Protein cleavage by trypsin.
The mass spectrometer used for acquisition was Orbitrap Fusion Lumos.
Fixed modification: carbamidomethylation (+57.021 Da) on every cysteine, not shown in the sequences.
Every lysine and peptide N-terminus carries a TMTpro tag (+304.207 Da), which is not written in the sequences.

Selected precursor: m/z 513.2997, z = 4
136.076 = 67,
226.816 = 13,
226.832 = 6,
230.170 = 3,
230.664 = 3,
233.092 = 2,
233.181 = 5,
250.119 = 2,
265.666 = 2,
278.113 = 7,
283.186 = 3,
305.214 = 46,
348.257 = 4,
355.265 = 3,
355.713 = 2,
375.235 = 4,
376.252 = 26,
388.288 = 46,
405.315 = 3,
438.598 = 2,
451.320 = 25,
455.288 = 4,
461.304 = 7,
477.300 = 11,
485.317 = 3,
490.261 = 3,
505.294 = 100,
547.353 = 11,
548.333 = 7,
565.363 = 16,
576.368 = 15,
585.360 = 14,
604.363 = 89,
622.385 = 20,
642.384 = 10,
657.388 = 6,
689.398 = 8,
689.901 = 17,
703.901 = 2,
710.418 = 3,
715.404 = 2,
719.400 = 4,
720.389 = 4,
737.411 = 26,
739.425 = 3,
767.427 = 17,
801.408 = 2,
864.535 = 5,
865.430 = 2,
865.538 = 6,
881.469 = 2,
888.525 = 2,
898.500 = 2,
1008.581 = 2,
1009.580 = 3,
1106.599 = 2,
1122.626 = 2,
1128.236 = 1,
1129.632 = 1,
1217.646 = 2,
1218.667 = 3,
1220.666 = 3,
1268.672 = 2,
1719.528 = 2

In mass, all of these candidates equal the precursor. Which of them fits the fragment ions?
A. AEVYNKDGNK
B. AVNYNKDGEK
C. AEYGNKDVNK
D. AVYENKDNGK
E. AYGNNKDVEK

A, which is AEVYNKDGNK. Count of matched b and y ions: 13 for A, 2 for B, 5 for C, 9 for D and 2 for E.

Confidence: firm, 99%
Explained peaks: 136.08 is immonium Y, 250.12 is int(YN-CO), 278.11 is int(YN), 283.19 is y2(2+), 305.21 is tag ion, 348.26 is a1, 376.25 is b1, 451.32 is y1, 477.30 is a2, 505.29 is b2, 547.35 is y2-H2O, 548.33 is y2-NH3, 565.36 is y2, 576.37 is a3, 585.36 is y5(2+), 604.36 is b3, 622.39 is y3, 642.38 is y6(2+), 657.39 is b6(2+), 710.42 is int(YNK), 715.40 is y7-NH3(2+), 719.40 is y4-H2O, 720.39 is y4-NH3, 737.41 is y4, 767.43 is b4, 881.47 is b5